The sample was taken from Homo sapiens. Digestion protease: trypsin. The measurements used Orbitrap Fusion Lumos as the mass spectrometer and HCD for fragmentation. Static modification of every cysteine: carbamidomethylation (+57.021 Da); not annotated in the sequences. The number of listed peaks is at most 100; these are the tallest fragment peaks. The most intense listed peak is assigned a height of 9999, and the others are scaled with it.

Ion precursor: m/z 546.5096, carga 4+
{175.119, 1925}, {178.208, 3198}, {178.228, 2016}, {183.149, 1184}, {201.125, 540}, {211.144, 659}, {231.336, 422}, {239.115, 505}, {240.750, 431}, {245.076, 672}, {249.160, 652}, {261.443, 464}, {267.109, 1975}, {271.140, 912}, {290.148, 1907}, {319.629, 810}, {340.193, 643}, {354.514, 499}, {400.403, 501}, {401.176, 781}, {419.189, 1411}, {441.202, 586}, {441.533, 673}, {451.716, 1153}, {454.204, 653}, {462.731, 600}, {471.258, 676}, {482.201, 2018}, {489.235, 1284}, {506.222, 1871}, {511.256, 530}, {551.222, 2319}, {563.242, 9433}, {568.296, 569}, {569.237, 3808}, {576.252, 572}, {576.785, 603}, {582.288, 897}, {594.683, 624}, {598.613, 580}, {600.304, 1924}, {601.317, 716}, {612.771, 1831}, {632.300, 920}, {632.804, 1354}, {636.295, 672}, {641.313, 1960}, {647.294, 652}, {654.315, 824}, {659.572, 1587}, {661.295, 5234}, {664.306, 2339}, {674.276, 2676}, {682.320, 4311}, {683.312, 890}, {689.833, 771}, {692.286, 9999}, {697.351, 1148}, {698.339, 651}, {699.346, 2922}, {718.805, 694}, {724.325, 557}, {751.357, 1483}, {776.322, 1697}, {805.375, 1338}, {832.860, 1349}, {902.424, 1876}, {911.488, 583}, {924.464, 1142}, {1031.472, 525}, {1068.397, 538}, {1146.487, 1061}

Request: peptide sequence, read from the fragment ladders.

Precursor m/z 546.5096, charge 4+, neutral mass 2182.009 Da.

y ions read from the C-terminal end; the starting point is water plus a proton (19.018):
y1 175.119: +156.101 = R
y2 290.148: +115.029 = D
y3 419.189: +129.041 = E
y4 506.222: +87.033 = S
y5 563.242: +57.020 = G
y6 692.286: +129.044 = E
y7 805.375: +113.089 = L/I
y8 902.424: +97.049 = P
y9 1031.472: +129.048 = E
y10 1146.487: +115.015 = D
Subtract the last y ion from the whole peptide (MH+): 1036.53 = residues not identified by this step

The b ions, taken from the N-terminus, build up from a proton (1.007):
b2 267.109: +266.102 = a mass that would fit E + H
b? 482.201: +215.092 = a mass that would fit N + T, or Q + S
b? 569.237: +87.036 = S
b? 682.320: +113.083 = L/I
b? 924.464: +242.144 = a mass that would fit E + L/I, or K + N

Given the precursor mass, the b ion at 924.464 and the y ion at 1146.487 break bonds that are 113.07 apart: L/I

Reading, N- to C-terminus: <266.102><215.092>SL<242.144>LDEPLEGSEDR (unresolved stretches are given as masses). I and L are not distinguished.

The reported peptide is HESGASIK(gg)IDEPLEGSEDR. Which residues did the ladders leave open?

Gap 266.102 -> HE (266.102)
Gap 215.092 -> SGA (215.091)
Gap 242.144 -> K(gg) (242.138)
The peptide's calculated mass is 2182.014 Da.

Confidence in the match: 0.99
Peak annotations:
175.119: y1
183.149: int PL-CO
201.125: int SI
211.144: int PL
239.115: a2
245.076: int DE
267.109: b2
290.148: y2
401.176: y3-H2O
419.189: y3
451.716: y8 2+
454.204: a5
462.731: b8 2+
471.258: int K(gg)ID
482.201: b5
506.222: y4
551.222: b6-H2O
563.242: y5
569.237: b6
576.785: b10 2+
600.304: int K(gg)IDE
632.300: b11-H2O 2+
632.804: b11-NH3 2+
641.313: b11 2+
664.306: b7-H2O
674.276: y6-H2O
682.320: b7
689.833: b12 2+
692.286: y6
751.357: y12 2+
805.375: y7
902.424: y8
924.464: b8
1031.472: y9
1146.487: y10